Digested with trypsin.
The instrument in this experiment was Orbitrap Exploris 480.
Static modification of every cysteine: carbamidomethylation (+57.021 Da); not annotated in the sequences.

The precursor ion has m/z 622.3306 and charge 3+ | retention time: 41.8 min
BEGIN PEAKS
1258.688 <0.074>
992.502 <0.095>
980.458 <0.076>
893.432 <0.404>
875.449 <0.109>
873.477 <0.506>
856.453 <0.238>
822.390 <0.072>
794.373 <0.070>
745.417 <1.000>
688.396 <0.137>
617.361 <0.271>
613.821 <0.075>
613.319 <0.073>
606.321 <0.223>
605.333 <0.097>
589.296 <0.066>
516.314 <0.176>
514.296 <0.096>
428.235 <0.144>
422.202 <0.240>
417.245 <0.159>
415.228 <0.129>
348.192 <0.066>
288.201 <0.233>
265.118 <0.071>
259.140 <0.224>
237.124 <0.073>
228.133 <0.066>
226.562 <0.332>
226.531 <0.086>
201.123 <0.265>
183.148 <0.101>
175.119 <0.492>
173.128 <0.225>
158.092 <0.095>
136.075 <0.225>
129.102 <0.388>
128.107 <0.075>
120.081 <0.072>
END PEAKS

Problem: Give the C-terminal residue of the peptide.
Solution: Residue: arginine (R).

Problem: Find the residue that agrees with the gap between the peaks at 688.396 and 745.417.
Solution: A gap of 57.021 fits glycine (G), residue mass 57.021.

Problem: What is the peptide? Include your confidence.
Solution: VTDYKSGAAVQGATVELR
Assignment confidence: high
Close rivals: none

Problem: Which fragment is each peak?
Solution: y7 = 745.417; y8 = 873.477; y1 = 175.119; b9 = 893.432; y5 = 617.361; b2 = 201.123; y8-NH3 = 856.453; y2 = 288.201; a2 = 173.128; immonium Y = 136.075; y4 = 516.314; y3 = 417.245; y8-H2O 2+ = 428.235; y6 = 688.396; b10 = 992.502; y1-NH3 = 158.092; b8 = 822.390; b12 2+ = 589.296; internal VQ = 228.133

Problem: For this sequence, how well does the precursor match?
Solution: Calc. m/z 622.3303, error +0.5 ppm.

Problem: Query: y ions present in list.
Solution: y1, y2, y3, y4, y5, y6, y7 and y8.

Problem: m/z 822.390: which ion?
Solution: At m/z 822.390 the ion is b8, which denotes the first 8 residues (VTDYKSGA), charge 1+.

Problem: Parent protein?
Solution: Uncharacterized protein (Ferpe_1343, H9UD27), residues 313 to 330.